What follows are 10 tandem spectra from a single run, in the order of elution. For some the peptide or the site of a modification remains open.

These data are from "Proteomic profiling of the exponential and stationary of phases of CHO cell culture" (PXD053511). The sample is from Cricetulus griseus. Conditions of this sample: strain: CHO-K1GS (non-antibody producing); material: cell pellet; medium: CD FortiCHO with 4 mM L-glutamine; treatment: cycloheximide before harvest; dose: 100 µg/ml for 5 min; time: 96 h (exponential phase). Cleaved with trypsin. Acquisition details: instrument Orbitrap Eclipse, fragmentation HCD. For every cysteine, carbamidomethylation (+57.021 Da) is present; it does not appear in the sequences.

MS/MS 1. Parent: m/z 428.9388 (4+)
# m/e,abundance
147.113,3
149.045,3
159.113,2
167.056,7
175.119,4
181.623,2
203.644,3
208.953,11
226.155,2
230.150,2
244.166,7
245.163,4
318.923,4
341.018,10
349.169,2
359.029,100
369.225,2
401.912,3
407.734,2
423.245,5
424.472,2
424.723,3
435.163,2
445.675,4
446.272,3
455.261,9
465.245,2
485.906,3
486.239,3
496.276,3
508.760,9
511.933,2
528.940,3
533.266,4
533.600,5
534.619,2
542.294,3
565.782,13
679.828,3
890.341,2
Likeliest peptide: EGHEIASVSDDHTCR
P(correct): 60%
Next best: something else, probability 40%
Fragment annotation: y(1) (175.119), y(7) (890.341), y(7)(2+) (445.675), b(4)-H2O (435.163)

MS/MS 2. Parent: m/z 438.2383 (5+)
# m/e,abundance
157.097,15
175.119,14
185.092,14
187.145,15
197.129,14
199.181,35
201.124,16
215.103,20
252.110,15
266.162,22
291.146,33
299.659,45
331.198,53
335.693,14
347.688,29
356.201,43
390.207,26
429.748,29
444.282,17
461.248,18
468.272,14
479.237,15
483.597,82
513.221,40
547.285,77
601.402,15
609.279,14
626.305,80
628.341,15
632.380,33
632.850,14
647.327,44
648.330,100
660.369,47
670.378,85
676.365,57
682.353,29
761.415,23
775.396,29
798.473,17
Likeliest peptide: FNHNLLPSETVHKPELPSK
P(correct): 99%
Fragment annotation: y(3) (331.198), y(4) (444.282), y(6) (670.378), y(6)(2+) (335.693), y(7) (798.473), y(8)(2+) (468.272), y(11)(2+) (632.850), y(12)(2+) (676.365), y(13)(3+) (483.597), b(4) (513.221), b(5) (626.305), y(3)-H2O(2+) (157.097), b(5)-NH3 (609.279), int. NHNL (479.237)

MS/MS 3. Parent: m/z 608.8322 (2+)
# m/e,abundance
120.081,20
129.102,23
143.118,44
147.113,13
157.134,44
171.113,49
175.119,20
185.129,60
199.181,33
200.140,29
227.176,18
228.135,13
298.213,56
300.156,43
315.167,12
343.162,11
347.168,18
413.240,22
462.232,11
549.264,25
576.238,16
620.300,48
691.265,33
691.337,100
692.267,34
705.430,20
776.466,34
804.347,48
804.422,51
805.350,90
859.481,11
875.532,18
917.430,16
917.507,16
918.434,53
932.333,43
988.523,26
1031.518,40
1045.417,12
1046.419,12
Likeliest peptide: GLELLAASEASR
P(correct): 99%
Fragment annotation: y(1) (175.119), y(4) (462.232), y(5) (549.264), y(6) (620.300), y(7) (691.337), y(8) (804.422), y(9) (917.507), b(2) (171.113), b(3) (300.156), b(4) (413.240), a(2) (143.118)
Likely interfering peptide: AILILDNDGDR (2+, m/z 607.82): b(2) (185.129), b(3) (298.213), y(3) (347.168), y(5) (576.238), y(6) (691.265), y(7) (804.347), y(8) (917.430)

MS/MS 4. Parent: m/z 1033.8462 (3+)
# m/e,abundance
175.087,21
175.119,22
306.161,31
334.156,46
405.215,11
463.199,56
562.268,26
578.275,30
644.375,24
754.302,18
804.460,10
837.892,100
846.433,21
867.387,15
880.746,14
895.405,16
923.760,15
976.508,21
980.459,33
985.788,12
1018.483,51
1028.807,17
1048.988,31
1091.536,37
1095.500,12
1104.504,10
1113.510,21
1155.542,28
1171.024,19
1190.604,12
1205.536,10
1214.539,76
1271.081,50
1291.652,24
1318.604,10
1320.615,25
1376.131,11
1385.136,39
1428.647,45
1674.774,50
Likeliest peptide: QYLVTYTPAAGGETQEVTVDGDTTNTVLR
P(correct): 90%
Fragment annotation: y(1) (175.119), y(7) (804.460), y(9) (976.508), y(10) (1091.536), y(11) (1190.604), y(12) (1291.652), b(3) (405.215)
Likely interfering peptide: FWEVISDEHGIDPTGTYHGDSDLQLDR (3+, m/z 1034.81): b(2) (334.156), b(3) (463.199), b(4) (562.268), y(5) (644.375), y(7) (846.433), y(9) (1018.483), y(10) (1155.542), y(11) (1318.604), b(12) (1428.647), y(15) (1674.774)

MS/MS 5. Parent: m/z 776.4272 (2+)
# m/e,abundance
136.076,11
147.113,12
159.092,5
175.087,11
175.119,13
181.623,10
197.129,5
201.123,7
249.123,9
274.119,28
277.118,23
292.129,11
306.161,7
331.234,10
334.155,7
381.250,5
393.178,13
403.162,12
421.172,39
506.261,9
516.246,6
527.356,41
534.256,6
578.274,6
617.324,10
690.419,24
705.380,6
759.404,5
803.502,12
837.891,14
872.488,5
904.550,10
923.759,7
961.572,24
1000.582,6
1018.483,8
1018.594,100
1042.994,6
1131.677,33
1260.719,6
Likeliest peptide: GSFEIGGTIYPVAIK
P(correct): 99%
Fragment annotation: y(1) (147.113), y(3) (331.234), y(5) (527.356), y(6) (690.419), y(7) (803.502), y(8) (904.550), y(9) (961.572), y(10) (1018.594), y(11) (1131.677), y(12) (1260.719), b(3) (292.129), b(4) (421.172), b(5) (534.256), y(10)-H2O (1000.582), b(3)-H2O (274.119), b(4)-H2O (403.162), b(5)-H2O (516.246), a(4) (393.178), a(5) (506.261), int. PV (197.129), int. FE-CO (249.123), int. FE (277.118), int. PVAI (381.250), Y immonium (136.076)

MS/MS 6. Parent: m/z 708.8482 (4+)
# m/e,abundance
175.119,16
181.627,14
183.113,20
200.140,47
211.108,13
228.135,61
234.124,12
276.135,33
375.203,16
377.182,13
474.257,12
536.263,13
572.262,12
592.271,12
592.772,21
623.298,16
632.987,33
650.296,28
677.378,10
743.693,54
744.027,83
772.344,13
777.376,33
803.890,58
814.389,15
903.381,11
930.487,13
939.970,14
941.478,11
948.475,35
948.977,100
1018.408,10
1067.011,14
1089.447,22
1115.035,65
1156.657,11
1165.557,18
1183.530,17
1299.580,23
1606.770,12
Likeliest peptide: INFQTPGMLSHPPIPIADMAEHMER
P(correct): 99%
Fragment annotation: y(1) (175.119), y(4) (572.262), y(6) (772.344), y(7) (903.381), y(8) (1018.408), y(9) (1089.447), y(11) (1299.580), y(11)(2+) (650.296), y(14) (1606.770), y(14)(2+) (803.890), y(14)(3+) (536.263), y(20)(2+) (1115.035), y(20)(3+) (743.693), y(21)(2+) (1165.557), y(21)(3+) (777.376), b(2) (228.135), b(3) (375.203), b(2)-NH3 (211.108), a(2) (200.140), int. FQ (276.135), int. FQT (377.182), int. PGMLSH (623.298), y(20)(3+)+i (744.027)

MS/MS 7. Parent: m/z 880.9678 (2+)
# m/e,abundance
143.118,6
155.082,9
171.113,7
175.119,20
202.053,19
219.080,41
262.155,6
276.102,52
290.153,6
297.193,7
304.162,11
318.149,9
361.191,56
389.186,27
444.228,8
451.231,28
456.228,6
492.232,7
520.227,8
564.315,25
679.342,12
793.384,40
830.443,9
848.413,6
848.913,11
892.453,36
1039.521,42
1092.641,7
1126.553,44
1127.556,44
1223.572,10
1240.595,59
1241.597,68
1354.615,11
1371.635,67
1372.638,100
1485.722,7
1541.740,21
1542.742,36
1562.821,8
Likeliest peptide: TPPKEVLDSFLDLMR
P(correct): 60%
Next best: M[Oxidation]AVRERAVAAMAALER, probability 15%; something else, probability 25%
Fragment annotation (first sequence): y(1) (175.119), y(13) (1562.821), y(14)(2+) (830.443), a(2) (171.113)

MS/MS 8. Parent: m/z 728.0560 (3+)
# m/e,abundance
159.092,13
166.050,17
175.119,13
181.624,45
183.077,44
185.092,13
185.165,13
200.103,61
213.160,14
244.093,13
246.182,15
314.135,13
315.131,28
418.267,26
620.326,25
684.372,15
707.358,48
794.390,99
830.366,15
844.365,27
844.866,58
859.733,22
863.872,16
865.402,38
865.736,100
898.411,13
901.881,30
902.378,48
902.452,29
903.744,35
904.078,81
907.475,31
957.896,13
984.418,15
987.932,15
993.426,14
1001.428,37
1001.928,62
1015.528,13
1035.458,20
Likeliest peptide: VILQLESPESALSMYNFLK
P(correct): 60%
Next best: something else, probability 40%
Fragment annotation: y(5) (684.372), y(7) (902.452), y(8) (1015.528), b(2) (213.160), a(2) (185.165)

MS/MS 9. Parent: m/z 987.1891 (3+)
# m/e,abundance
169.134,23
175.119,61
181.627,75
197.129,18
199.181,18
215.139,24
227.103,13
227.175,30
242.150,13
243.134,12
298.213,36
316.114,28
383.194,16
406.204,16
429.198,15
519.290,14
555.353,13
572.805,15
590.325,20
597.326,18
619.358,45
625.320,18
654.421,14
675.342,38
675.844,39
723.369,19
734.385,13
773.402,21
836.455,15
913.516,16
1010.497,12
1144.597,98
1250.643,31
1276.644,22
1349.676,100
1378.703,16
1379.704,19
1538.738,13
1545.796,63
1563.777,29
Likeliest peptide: LVQTLVADTPLTAVDFMPDGATLAIGSSR
P(correct): 90%
Fragment annotation: y(1) (175.119), y(4) (406.204), y(5) (519.290), y(6) (590.325), y(12) (1144.597), y(12)(2+) (572.805), b(5) (555.353), b(6) (654.421), y(25)-H2O(2+) (1250.643), int. AIG (242.150), int. LAI (298.213), int. PLTAVD (597.326)
Likely interfering peptide: EEGLPVPELFEDPLFSR (2+, m/z 987.50): b(3) (316.114), b(4) (429.198), y(5) (619.358), b(6) (625.320), y(6) (734.385), y(8) (1010.497), y(11) (1349.676), y(13) (1545.796)

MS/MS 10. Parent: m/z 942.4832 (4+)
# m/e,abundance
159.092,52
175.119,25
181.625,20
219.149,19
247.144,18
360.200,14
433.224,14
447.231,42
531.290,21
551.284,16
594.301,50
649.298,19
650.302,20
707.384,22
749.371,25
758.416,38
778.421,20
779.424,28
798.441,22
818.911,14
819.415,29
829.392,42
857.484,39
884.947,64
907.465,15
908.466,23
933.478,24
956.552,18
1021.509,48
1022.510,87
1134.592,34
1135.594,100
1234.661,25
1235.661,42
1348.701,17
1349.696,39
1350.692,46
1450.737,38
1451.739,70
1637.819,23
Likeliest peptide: FMPEPNLPPLVLYDATSLPADADSQQVVNIDQLR
P(correct): 60%
Next best: something else, probability 40%
Fragment annotation: y(1) (175.119), y(4) (531.290), y(6) (758.416), y(7) (857.484), y(8) (956.552), y(16)(2+) (884.947), b(7) (829.392), b(11) (1235.661), int. PEPNL (551.284)
Likely interfering peptide: VFWTDVINEAIFSANR (2+, m/z 941.48): b(2) (247.144), y(3) (360.200), b(3) (433.224), y(4) (447.231), y(5) (594.301), b(5) (649.298), y(6) (707.384), y(7) (778.421), y(8) (907.465), y(9) (1021.509), y(10) (1134.592)